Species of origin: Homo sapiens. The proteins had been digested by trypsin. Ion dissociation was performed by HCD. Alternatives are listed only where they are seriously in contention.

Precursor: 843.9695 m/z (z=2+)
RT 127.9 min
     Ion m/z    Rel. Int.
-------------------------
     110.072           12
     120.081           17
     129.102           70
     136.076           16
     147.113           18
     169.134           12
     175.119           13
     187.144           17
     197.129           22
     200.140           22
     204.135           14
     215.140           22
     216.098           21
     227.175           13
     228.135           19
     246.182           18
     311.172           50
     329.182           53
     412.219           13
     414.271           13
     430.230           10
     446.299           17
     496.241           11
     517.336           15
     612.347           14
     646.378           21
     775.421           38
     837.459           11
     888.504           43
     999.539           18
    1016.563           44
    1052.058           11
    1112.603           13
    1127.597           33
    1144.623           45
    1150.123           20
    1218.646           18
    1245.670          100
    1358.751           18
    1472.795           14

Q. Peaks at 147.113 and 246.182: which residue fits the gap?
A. The residue matching the gap of 99.069 is valine (V), residue mass 99.068.

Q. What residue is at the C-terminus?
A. Lysine (K).

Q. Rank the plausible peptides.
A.
* ITNLTQQLEQ[+0.9840]ASIVK, 0.99

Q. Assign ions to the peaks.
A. y1-H2O at 129.102, y1 at 147.113, a2 at 187.144, b2-H2O at 197.129, internal-NL-CO at 200.140, b2 at 215.140, internal-TN at 216.098, internal-NL at 228.135, y2 at 246.182, b3-H2O at 311.172, b3 at 329.182, internal-TNLT at 430.230, y4 at 446.299, y5 at 517.336, y6 at 646.378, y7 at 775.421, y8 at 888.504, y9-NH3 at 999.539, y9 at 1016.563, y10-NH3 at 1127.597, y10 at 1144.623, y11 at 1245.670, y12 at 1358.751, y13 at 1472.795